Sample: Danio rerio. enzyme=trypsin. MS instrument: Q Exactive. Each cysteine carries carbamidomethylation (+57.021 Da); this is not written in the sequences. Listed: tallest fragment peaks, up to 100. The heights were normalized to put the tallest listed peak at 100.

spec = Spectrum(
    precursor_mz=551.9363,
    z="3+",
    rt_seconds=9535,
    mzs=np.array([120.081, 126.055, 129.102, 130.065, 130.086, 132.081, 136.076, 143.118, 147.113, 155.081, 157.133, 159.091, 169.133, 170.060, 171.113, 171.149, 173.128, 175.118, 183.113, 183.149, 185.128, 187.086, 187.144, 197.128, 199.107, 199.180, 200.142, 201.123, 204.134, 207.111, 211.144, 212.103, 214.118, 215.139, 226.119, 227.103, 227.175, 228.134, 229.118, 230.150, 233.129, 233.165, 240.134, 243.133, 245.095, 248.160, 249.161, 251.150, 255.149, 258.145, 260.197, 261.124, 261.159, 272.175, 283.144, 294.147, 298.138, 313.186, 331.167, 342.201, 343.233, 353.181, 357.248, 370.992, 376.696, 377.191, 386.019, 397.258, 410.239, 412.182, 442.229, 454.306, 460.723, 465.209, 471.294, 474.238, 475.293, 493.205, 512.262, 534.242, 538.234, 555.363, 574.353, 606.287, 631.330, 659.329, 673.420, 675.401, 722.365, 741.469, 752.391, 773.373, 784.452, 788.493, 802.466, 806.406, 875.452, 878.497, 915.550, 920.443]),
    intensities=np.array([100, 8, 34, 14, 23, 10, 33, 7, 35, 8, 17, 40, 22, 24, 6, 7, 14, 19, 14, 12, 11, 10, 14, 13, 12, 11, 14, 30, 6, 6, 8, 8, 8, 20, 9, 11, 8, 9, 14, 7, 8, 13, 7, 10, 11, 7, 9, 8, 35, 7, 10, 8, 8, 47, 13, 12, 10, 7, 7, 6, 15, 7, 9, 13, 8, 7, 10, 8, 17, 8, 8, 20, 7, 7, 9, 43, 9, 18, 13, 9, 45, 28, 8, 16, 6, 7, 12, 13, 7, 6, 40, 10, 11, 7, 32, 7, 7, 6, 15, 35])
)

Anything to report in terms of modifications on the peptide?
Yes, it is modified: oxidation on M12 and oxidation on M13.

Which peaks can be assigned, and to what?
y1 +K 147.11, y2 +M[+15.9949] 294.15, y4 +PM[+15.9949] 538.23, b5 512.26, b6 +F 659.33, b7 +F 806.41, b8 +N 920.44, b8(2+) 460.72, y1-H2O 129.10, y1-NH3 130.09, y2-CH4SO 230.15, y4-CH4SO 474.24, b2-H2O 187.09, a6 631.33, imm(F) 120.08

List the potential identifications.
FGGLHFFNPVPM[+15.9949]M[+15.9949]K, 99%
Another precursor seems to contribute: WLEVVNITK [z=2] - y2 248.16, y5 574.35, y6 673.42, y7 802.47, y8 915.55